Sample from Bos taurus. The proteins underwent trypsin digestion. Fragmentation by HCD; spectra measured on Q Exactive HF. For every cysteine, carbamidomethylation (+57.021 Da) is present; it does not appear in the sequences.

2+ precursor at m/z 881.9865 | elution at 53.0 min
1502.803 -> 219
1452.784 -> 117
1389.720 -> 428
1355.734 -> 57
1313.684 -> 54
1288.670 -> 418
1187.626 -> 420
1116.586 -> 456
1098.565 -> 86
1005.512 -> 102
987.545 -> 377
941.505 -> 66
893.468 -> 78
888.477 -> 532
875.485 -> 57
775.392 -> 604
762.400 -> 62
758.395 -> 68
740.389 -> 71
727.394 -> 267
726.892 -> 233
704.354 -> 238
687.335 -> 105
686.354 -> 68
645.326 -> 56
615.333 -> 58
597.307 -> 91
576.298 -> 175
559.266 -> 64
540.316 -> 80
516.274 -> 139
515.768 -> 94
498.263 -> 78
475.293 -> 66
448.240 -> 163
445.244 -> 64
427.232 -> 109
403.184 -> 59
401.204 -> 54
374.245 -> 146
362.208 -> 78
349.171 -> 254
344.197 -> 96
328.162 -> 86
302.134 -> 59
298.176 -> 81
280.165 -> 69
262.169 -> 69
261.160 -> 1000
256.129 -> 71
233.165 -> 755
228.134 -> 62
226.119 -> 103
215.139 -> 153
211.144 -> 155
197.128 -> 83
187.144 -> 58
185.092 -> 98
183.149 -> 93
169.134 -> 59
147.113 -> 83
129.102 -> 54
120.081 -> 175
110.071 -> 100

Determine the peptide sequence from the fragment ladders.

The precursor's neutral mass is 1761.958 Da, given m/z 881.9865 and charge 2+.

The y ions, taken from the C-terminus, build up from water plus a proton (19.018):
y1 147.113: +128.095 = K
y3 349.171: +202.058 = possibly A + M, or D + S (order not shown)
y4 448.240: +99.069 = V
y5 576.298: +128.058 = Q
y6 704.354: +128.056 = Q
y7 775.392: +71.038 = A
y8 888.477: +113.085 = L/I
y9 987.545: +99.068 = V
y10 1116.586: +129.041 = E
y11 1187.626: +71.040 = A
y12 1288.670: +101.044 = T
y13 1389.720: +101.050 = T
y14 1502.803: +113.083 = L/I
Remainder from the last y ion to MH+: 260.16 = possibly F + L/I (order not shown)

b ladder from the N-terminus, baseline proton = 1.007:
b2 261.160: +260.153 = possibly F + L/I (order not shown)
b3 374.245: +113.085 = L/I
b4 475.293: +101.048 = T
b? 875.485: +400.192 = a stretch that the mass alone does not identify

What the steps support is (260.153 Da)LTTAEVLAQQV(202.058 Da)K; they leave the rest open. Mass does not tell L from I, so L stands for either.

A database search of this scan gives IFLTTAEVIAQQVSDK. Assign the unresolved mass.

The gap of 260.153 is IF, calculated 260.152.
The gap of 202.058 is SD, calculated 202.059.
Peptide mass: 1761.951 Da (calculated).

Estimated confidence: near certain
Identified fragments: 147.113 is y1+, 349.171 is y3+, 448.240 is y4+, 576.298 is y5+, 704.354 is y6+, 775.392 is y7+, 888.477 is y8+, 987.545 is y9+, 1116.586 is y10+, 1187.626 is y11+, 1288.670 is y12+, 1389.720 is y13+, 1502.803 is y14+, 261.160 is b2+, 374.245 is b3+, 475.293 is b4+, 875.485 is b8+, 129.102 is y1-H2O+, 559.266 is y5-NH3+, 687.335 is y6-NH3+, 233.165 is a2+, 187.144 is internal LT-CO, 197.128 is internal LT-H2O, 215.139 is internal LT, 228.134 is internal QV, 302.134 is internal TAE, 328.162 is internal AQQ, 344.197 is internal FLT-H2O, 362.208 is internal FLT, 401.204 is internal TAEV, 403.184 is internal TTAE, 427.232 is internal AQQV, 120.081 is imm F